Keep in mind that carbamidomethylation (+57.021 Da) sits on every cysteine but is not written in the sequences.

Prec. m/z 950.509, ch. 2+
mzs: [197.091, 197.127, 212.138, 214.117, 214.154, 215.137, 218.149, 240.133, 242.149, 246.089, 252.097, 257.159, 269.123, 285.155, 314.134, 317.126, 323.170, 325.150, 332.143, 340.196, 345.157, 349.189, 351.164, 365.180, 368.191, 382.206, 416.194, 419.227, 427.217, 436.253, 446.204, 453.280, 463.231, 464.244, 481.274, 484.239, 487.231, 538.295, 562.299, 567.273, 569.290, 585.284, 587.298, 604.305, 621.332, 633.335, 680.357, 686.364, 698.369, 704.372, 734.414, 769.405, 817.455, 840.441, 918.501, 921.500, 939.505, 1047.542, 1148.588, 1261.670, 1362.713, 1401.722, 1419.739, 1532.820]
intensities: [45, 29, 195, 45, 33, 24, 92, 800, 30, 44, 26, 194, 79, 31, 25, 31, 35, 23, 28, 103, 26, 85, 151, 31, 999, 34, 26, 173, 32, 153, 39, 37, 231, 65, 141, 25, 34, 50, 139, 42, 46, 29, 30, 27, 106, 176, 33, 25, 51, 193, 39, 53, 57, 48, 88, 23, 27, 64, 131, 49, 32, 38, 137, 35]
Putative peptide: [Delta:H(2)C(2)]-VNQIGTLTETIAAVNMAK, 70%
Peaks accounted for:
197.127,int. TL-H2O
212.138,a2
214.117,int. VN
214.154,int. QI-CO
215.137,int. TL
218.149,y2
240.133,b2
242.149,int. QI
246.089,int. NM
285.155,int. AVN
314.134,int. TET-H2O
317.126,int. NMA
332.143,int. TET
340.196,a3
345.157,int. VNM
349.189,y3
351.164,b3-NH3
368.191,b3
416.194,int. AVNM
446.204,y4-NH3
453.280,a4
463.231,y4
464.244,b4-NH3
481.274,b4
538.295,b5
562.299,y5
621.332,b6-H2O
633.335,y6
704.372,y7
734.414,b7-H2O
817.455,y8
918.501,y9
1047.542,y10
1148.588,y11
1261.670,y12
1362.713,y13
1401.722,y14-H2O
1419.739,y14
1532.820,y15

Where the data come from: The sample was sourced from Flavobacterium johnsoniae UW101. Sample details: strain: UW101; material: soluble fraction; extract: SDS-PAGE gel bands, trypsin digest. For digestion, trypsin was used. Acquisition instrument: Orbitrap Fusion Lumos.